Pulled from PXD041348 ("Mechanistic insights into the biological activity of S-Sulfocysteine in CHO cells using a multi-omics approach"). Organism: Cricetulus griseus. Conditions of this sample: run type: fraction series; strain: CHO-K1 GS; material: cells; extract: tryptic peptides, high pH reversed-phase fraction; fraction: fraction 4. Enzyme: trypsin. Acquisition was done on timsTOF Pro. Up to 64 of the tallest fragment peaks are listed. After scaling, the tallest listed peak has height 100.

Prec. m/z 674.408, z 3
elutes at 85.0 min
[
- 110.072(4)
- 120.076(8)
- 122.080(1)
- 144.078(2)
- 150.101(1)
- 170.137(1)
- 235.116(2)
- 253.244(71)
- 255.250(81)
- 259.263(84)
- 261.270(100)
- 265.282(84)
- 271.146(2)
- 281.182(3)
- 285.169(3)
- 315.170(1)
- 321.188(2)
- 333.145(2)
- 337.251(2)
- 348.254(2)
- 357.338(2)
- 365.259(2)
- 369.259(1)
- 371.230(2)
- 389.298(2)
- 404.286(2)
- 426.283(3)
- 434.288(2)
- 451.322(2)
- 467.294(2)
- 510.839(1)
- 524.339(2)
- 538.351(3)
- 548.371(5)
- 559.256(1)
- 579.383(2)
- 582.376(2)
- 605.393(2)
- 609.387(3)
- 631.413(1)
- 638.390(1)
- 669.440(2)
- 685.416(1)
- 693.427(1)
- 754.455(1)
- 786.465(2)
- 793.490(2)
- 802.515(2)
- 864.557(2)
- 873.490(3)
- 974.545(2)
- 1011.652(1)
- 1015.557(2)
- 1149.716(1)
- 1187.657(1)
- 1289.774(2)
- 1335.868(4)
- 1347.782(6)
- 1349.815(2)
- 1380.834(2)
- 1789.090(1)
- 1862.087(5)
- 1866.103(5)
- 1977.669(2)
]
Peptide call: [+304.2071]-K[+304.2071]NPVTSTFSK[+304.2071], 0.90
Mods: a TMTpro tag on the N-terminus, a TMTpro tag on K1 and a TMTpro tag on K10
Molecular formula: C73[13C]21H156N16[15N]6O25
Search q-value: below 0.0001
Measured neutral mass: 2020.202 Da
Explained peaks:
369.259	b1 2+
426.283	b2 2+
434.288	y1-NH3
451.322	y1
524.339	b4 2+
538.351	y2
609.387	b6-H2O 2+
685.416	y3
786.465	y4
873.490	y5
974.545	y6